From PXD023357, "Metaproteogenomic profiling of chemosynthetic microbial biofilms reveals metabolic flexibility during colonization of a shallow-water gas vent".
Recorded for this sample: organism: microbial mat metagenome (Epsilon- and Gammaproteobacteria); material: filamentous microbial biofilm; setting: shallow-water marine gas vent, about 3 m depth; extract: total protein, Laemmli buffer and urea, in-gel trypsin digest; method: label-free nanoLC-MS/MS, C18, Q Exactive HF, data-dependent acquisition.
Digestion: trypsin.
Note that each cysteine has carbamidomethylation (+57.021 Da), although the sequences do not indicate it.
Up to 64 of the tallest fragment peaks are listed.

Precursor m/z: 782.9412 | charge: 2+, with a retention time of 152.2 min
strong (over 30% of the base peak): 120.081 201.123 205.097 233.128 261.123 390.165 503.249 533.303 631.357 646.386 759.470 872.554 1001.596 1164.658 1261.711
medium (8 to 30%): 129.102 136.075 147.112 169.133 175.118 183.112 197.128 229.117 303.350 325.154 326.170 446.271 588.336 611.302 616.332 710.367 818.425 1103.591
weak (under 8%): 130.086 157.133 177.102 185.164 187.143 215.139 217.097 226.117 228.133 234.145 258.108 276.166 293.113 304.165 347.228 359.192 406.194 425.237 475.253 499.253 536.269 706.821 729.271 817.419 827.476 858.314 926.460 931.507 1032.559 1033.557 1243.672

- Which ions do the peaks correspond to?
  175.118,y(1)+ +R
446.271,y(4)+ +SAL
533.303,y(5)+ +S
646.386,y(6)+ +I
759.470,y(7)+ +I
872.554,y(8)+ +L
1001.596,y(9)+ +E
1164.658,y(10)+ +Y
1261.711,y(11)+ +P
631.357,y(11)++
205.097,b(2)+ +FG
304.165,b(3)+ +V
177.102,a(2)+
276.166,a(3)+
169.133,int. VP-CO
183.112,int. IS-H2O
197.128,int. VP
201.123,int. IS
233.128,int. PY-CO
261.123,int. PY
293.113,int. YE
359.192,int. ISSA
390.165,int. PYE
406.194,int. YEL
503.249,int. PYEL
616.332,int. PYELI
120.081,immonium F
136.075,immonium Y

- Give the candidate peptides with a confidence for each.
  FGVPYELIISSALR [very high]

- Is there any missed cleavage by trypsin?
  It has none.

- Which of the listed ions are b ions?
  b2 and b3.

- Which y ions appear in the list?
  y1, y4, y5, y6, y7, y8, y9, y10 and y11.